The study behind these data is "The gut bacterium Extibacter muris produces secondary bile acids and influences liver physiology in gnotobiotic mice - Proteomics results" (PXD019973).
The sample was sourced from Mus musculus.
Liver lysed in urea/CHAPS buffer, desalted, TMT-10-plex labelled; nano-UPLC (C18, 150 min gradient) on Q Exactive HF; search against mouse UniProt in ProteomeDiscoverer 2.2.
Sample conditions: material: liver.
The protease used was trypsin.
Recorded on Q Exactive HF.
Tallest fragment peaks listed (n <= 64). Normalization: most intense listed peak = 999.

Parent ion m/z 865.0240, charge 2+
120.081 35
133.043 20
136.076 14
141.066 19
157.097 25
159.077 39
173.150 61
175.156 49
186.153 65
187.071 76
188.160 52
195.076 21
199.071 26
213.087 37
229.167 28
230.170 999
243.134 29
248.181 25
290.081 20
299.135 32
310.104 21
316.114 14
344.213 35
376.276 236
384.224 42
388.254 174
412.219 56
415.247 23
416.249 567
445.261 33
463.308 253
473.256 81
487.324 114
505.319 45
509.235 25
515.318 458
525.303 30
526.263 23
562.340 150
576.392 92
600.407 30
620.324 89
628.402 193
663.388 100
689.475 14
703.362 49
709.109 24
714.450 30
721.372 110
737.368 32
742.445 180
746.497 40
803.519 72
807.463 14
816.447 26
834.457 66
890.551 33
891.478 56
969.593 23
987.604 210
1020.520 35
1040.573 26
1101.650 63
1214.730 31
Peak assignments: intact tag at 230.170; b1 at 416.249; b2 at 515.318; y2 at 463.308; y1 at 376.276; y8 at 987.604; b3 at 628.402; b4 at 742.445; a1 at 388.254; a2 at 487.324; y3 at 576.392; y6 at 803.519; y9 at 1101.650; internal INPS at 412.219; y5 at 746.497; y7 at 890.551; internal NPS at 299.135; y10 at 1214.730; a4 at 714.450; a3 at 600.407; internal PSGGLI at 525.303; b8 at 1040.573; y8-H2O at 969.593; y4 at 689.475
Peptide candidates:
- [+229.1629]-WVINPSGGLISK[+229.1629] (secure, 99%)
Chemical formula: C75[13C]8H135N17[15N]2O20
Theoretical neutral mass: 1728.0340 Da
Bond coverage: 11 of 11
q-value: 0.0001
From protein: Sterol carrier protein 2 (Scp2, P32020)
Location: 342-353
Protein's organism: Mus musculus
Observed mass: 1728.033 Da
Stretches of unproven order: none